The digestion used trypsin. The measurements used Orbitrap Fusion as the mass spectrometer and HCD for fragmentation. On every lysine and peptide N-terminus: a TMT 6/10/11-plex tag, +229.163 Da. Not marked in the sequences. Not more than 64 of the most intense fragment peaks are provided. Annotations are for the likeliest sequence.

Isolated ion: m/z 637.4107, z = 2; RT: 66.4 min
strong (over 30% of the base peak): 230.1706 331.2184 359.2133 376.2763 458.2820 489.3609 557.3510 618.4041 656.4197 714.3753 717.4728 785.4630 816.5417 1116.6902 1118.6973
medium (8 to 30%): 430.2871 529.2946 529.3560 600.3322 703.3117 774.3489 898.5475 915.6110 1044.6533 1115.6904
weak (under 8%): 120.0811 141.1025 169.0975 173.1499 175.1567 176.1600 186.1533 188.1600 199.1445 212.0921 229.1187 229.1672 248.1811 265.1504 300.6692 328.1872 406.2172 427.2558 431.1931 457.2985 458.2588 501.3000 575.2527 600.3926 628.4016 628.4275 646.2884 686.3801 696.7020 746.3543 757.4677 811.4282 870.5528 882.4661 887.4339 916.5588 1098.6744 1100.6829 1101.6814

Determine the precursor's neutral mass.
From (m/z − 1.00728) × 2 we get 1272.807 Da.

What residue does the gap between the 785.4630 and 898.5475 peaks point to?
The step is 113.0845; leucine or isoleucine (L/I) has residue mass 113.0841 and matches it.

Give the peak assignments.
376.28 -> y1 +K | 489.36 -> y2 +L | 618.40 -> y3 +E | 717.47 -> y4 +V | 816.54 -> y5 +V | 915.61 -> y6 +V | 359.21 -> b1 +E | 458.28 -> b2 +V | 557.35 -> b3 +V | 656.42 -> b4 +V | 785.46 -> b5 +E | 898.55 -> b6 +L | 600.39 -> y3-H2O | 331.22 -> a1 | 430.29 -> a2 | 529.36 -> a3 | 628.43 -> a4 | 757.47 -> a5 | 870.55 -> a6 | 628.40 -> p-H2O^2 | 199.14 -> internal VV | 229.12 -> internal VE | 328.19 -> internal VVE | 427.26 -> internal VVVE | 230.17 -> whole tag

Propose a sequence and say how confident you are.
- EVVVELK 99%

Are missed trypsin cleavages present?
Missed sites: 0.

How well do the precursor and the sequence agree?
The computed m/z is 637.4102; the error is therefore +0.8 ppm.

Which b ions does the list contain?
b1, b2, b3, b4, b5 and b6.